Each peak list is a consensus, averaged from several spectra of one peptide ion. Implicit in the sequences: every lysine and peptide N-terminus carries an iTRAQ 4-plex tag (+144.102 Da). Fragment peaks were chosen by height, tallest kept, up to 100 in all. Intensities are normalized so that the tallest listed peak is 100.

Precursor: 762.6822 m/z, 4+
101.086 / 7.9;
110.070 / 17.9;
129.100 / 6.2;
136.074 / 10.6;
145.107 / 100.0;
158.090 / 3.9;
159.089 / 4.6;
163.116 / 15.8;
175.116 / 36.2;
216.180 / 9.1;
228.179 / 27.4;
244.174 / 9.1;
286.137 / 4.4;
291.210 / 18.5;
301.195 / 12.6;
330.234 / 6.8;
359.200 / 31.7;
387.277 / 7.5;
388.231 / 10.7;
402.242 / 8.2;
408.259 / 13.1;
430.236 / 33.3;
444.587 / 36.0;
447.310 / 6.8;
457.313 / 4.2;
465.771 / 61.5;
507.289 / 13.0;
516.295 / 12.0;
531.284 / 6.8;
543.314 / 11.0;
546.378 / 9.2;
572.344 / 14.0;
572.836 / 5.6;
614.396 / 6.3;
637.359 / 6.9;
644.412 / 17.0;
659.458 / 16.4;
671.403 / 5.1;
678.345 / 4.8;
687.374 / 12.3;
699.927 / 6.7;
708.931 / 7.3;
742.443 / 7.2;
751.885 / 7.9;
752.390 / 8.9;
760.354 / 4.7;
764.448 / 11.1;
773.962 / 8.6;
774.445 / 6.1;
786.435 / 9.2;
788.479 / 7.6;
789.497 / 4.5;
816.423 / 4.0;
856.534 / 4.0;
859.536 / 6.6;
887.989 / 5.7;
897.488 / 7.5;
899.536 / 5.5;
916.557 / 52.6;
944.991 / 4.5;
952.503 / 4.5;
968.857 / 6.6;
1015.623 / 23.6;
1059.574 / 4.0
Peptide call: VDAIKDTLENDEEKVGAEIVKR
Probability correct: 99%
Elemental formula: C121[13C]12H227N33[15N]4O43
Calculated monoisotopic mass: 3046.6997 Da
Intensity explained: 69%
Cleavages seen: 19 of 21
Protein match: Chaperonin 60 subunit beta 2, chloroplastic (CPN60B2, Q9LJE4)
Position in protein: 476-497
Stretches of unproven order: N10-D11, A17-E18
Assignments: 145.107 tag ion, 158.090 y1-17, 175.116 y1, 216.180 a1, 244.174 b1, 330.234 y4^2, 359.200 b2, 388.231 int(KD), 402.242 a3, 408.259 b5^2, 430.236 b3, 447.310 y2, 457.313 int(AIK), 465.771 b6^2, 507.289 b7-18^2, 516.295 b7^2, 531.284 int(EEK), 543.314 b4, 546.378 y3, 572.344 int(DAIK), 572.836 b8^2, 614.396 int(EIVK), 637.359 b9^2, 644.412 y9^2, 659.458 y4, 699.927 y10-18^2, 708.931 y10^2, 751.885 b11^2, 752.390 b11^2 M+1, 764.448 y11-18^2, 859.536 y6, 887.989 y13^2, 899.536 y7-17, 916.557 y7, 952.503 y14^2, 1015.623 y8, 1059.574 y16^2

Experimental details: Sample: Arabidopsis thaliana. Fragmentation technique: HCD.